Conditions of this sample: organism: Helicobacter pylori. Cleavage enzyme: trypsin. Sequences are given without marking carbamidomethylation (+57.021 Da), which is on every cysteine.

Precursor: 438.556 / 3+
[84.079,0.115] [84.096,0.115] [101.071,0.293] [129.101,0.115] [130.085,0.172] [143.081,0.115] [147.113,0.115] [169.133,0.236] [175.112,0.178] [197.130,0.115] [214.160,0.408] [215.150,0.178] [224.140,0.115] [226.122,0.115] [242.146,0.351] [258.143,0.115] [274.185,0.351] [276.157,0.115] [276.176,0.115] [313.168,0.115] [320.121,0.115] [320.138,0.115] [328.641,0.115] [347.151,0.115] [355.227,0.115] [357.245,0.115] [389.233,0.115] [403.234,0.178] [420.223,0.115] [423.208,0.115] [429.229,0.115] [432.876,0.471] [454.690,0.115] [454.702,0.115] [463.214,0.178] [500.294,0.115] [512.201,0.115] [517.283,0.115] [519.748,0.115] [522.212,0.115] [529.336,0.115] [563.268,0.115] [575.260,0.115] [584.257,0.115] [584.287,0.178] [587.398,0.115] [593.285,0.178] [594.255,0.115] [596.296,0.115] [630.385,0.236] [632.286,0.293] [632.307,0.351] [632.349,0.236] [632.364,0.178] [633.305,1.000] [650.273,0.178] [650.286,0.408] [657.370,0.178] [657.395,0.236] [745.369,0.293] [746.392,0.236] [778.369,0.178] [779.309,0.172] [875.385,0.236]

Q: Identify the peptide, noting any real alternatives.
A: KEECHLQLEK
Estimated confidence: secure, 99%

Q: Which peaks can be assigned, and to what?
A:
84.079	imm(K-NH3)
101.071	imm(Q)
129.101	y(1)-H2O+
130.085	y(1)-NH3+
147.113	y(1)+
258.143	b(2)+
276.157	y(2)+
389.233	y(3)+
432.876	parent-NH3+++
454.702	b(7)-NH3++
463.214	b(7)++
517.283	y(4)+
519.748	b(8)++
575.260	b(9)-H2O++
584.287	b(9)++
593.285	y(9)++
630.385	y(5)+

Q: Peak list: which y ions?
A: y1, y2, y3, y4, y5 and y9.